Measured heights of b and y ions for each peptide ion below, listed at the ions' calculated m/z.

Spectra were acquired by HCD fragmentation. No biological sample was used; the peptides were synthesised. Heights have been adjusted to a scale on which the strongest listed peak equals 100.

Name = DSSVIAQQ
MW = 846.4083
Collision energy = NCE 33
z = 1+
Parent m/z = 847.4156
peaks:
- 147.076   68 = y1
- 203.066   15 = b2
- 275.135   35 = y2
- 290.098   44 = b3
- 346.172   34 = y3
- 389.167   100 = b4
- 459.256   15 = y4
- 502.251   32 = b5
- 573.288   11 = b6
$$$$

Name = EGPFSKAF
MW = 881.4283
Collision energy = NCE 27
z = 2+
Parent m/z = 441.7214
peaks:
- 166.086   54 = y1
- 187.071   4 = b2
- 237.123   7 = y2
- 348.689   100 = y6^2
- 365.218   13 = y3
- 377.200   8 = y7^2
- 452.250   71 = y4
- 599.319   29 = y5
- 696.372   10 = y6
- 717.357   6 = b7
- 753.393   3 = y7
$$$$

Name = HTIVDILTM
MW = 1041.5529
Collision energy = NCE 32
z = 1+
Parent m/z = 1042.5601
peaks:
- 239.114   99 = b2
- 352.198   38 = b3
- 451.266   32 = b4
- 566.293   100 = b5
- 679.377   58 = b6
- 792.461   19 = b7
$$$$

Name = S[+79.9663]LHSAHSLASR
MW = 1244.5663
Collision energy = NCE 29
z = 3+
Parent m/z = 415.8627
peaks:
- 175.119   27 = y1
- 223.640   4 = y4^2
- 253.094   3 = b4^2
- 262.151   14 = y2
- 267.156   3 = y5^2
- 333.188   97 = y3
- 335.685   15 = y6^2
- 371.204   12 = y7^2
- 414.720   25 = y8^2
- 446.272   61 = y4
- 483.249   21 = y9^2
- 533.304   100 = y5
- 670.363   5 = y6
- 741.400   6 = y7
- 828.432   7 = y8
$$$$

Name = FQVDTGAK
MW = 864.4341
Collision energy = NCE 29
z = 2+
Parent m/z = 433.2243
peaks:
- 147.113   7 = y1
- 218.150   5 = y2
- 275.171   9 = y3
- 276.134   37 = b2
- 359.690   1 = y7^2
- 375.203   2 = b3
- 376.219   40 = y4
- 491.246   26 = y5
- 590.314   100 = y6
- 718.373   22 = y7
$$$$

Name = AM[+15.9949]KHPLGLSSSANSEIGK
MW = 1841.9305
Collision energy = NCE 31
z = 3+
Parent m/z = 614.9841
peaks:
- 147.113   18 = y1
- 204.134   66 = y2
- 219.080   25 = b2
- 291.147   4 = b5^2
- 317.218   48 = y3
- 347.175   4 = b3
- 347.689   27 = b6^2
- 359.690   2 = y7^2
- 376.200   23 = b7^2
- 432.742   34 = b8^2
- 446.261   12 = y4
- 446.722   5 = y9^2
- 476.258   29 = b9^2
- 484.234   18 = b4
- 519.774   16 = b10^2
- 533.293   46 = y5
- 563.290   11 = b11^2
- 581.286   5 = b5
- 598.808   4 = b12^2
- 647.336   86 = y6
- 655.830   5 = b13^2
- 680.359   21 = y14^2
- 694.370   16 = b6
- 699.346   4 = b14^2
- 718.373   89 = y7
- 748.889   4 = y15^2
- 751.392   27 = b7
- 763.867   18 = b15^2
- 805.405   96 = y8
- 812.936   12 = y16^2
- 820.409   9 = b16^2
- 864.476   39 = b8
- 892.437   91 = y9
- 951.508   14 = b9
- 979.469   100 = y10
- 1092.553   5 = y11
- 1149.575   34 = y12
$$$$

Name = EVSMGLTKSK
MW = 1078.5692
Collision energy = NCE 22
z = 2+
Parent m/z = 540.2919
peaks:
- 229.118   33 = b2
- 234.145   11 = y2
- 316.150   11 = b3
- 426.236   50 = y8^2
- 463.287   17 = y4
- 475.771   17 = y9^2
- 576.372   6 = y5
- 633.393   44 = y6
- 764.433   17 = y7
- 851.466   100 = y8
$$$$

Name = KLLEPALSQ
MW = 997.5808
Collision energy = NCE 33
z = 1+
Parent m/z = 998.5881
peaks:
- 147.076   14 = y1
- 234.108   18 = y2
- 242.186   4 = b2
- 347.193   11 = y3
- 355.270   8 = b3
- 418.230   4 = y4
- 484.313   28 = b4
- 515.282   100 = y5
- 581.366   4 = b5
- 644.325   8 = y6
- 652.403   13 = b6
- 765.487   26 = b7
- 852.519   14 = b8
- 870.493   2 = y8
$$$$

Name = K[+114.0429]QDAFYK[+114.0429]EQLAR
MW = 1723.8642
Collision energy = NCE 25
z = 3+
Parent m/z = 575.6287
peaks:
- 175.119   19 = y1
- 246.156   22 = y2
- 359.240   29 = y3
- 371.204   6 = b2
- 429.743   38 = y6^2
- 486.231   8 = b3
- 487.299   47 = y4
- 511.275   43 = y7^2
- 555.272   27 = b7^2
- 557.268   35 = b4
- 616.341   100 = y5
- 619.794   11 = b8^2
- 620.328   8 = y9^2
- 677.841   25 = y10^2
- 683.823   9 = b9^2
- 704.336   44 = b5
- 775.884   7 = b11^2
- 858.479   32 = y6
- 867.400   34 = b6
- 1021.543   7 = y7
$$$$

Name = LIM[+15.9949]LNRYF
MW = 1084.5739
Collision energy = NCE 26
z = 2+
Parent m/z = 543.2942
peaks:
- 166.086   5 = y1
- 227.175   34 = b2
- 329.150   6 = y2
- 374.211   29 = b3
- 379.223   5 = b6^2
- 430.210   27 = y6^2
- 460.755   6 = b7^2
- 485.251   5 = y3
- 486.752   25 = y7^2
- 599.294   22 = y4
- 712.378   32 = y5
- 757.439   5 = b6
- 859.413   100 = y6
- 920.502   4 = b7
- 972.497   8 = y7
$$$$

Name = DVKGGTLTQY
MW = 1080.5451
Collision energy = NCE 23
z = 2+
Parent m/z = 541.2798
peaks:
- 182.081   100 = y1
- 215.103   29 = b2
- 310.140   54 = y2
- 336.190   6 = b7^2
- 343.198   7 = b3
- 386.714   27 = b8^2
- 411.187   26 = y3
- 450.743   17 = b9^2
- 524.271   16 = y4
- 625.319   2 = y5
- 671.372   83 = b7
- 739.362   12 = y7
- 772.420   63 = b8
- 867.457   49 = y8
- 900.479   95 = b9
$$$$

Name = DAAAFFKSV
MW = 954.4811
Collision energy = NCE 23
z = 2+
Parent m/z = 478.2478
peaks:
- 118.086   6 = y1
- 187.071   100 = b2
- 205.118   18 = y2
- 258.108   94 = b3
- 314.179   11 = y5^2
- 329.146   45 = b4
- 333.213   18 = y3
- 385.216   9 = y7^2
- 476.214   14 = b5
- 480.282   41 = y4
- 623.282   8 = b6
- 627.350   92 = y5
- 698.387   95 = y6
- 769.424   71 = y7
- 838.409   10 = b8
$$$$

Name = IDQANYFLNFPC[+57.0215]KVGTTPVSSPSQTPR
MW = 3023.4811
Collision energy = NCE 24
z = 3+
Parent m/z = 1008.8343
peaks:
- 229.118   5 = b2
- 272.172   5 = y2
- 357.177   16 = b3
- 373.219   4 = y3
- 428.214   10 = b4
- 528.278   50 = y10^2
- 542.257   7 = b5
- 578.801   13 = y11^2
- 588.310   1 = y5
- 657.836   2 = y13^2
- 685.363   22 = y6
- 705.320   13 = b6
- 771.418   5 = y15^2
- 772.395   13 = y7
- 806.385   1 = b13^2
- 851.433   3 = y16^2
- 852.389   12 = b7
- 855.919   7 = b14^2
- 859.427   34 = y8
- 884.430   5 = b15^2
- 899.959   72 = y17^2
- 934.954   6 = b16^2
- 958.495   9 = y9
- 965.473   12 = b8
- 973.494   26 = y18^2
- 985.477   13 = b17^2
- 1030.515   33 = y19^2
- 1055.548   100 = y10
- 1079.516   6 = b9
- 1083.538   3 = b19^2
- 1087.057   25 = y20^2
- 1127.054   1 = b20^2
- 1156.596   17 = y11
- 1160.591   38 = y21^2
- 1170.570   2 = b21^2
- 1226.584   19 = b10
- 1242.123   19 = y22^2
- 1257.643   6 = y12
- 1299.145   23 = y23^2
- 1314.665   23 = y13
- 1326.642   2 = b24^2
- 1334.663   15 = y24^2
- 1398.692   3 = y25^2
- 1413.733   3 = y14
- 1456.206   3 = y26^2
- 1710.831   2 = b14
- 1767.852   1 = b15
- 1798.912   1 = y17
- 1969.948   3 = b17
$$$$

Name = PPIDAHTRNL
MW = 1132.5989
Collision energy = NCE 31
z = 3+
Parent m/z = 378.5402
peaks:
- 132.102   5 = y1
- 195.113   4 = b2
- 246.145   5 = y2
- 308.197   3 = b3
- 316.164   3 = b6^2
- 320.680   23 = y5^2
- 356.198   27 = y6^2
- 402.246   19 = y3
- 413.712   33 = y7^2
- 423.224   45 = b4
- 470.254   30 = y8^2
- 494.261   11 = b5
- 501.759   3 = b9^2
- 503.294   69 = y4
- 518.780   72 = y9^2
- 640.353   34 = y5
- 711.390   43 = y6
- 826.417   100 = y7
- 939.501   23 = y8
$$$$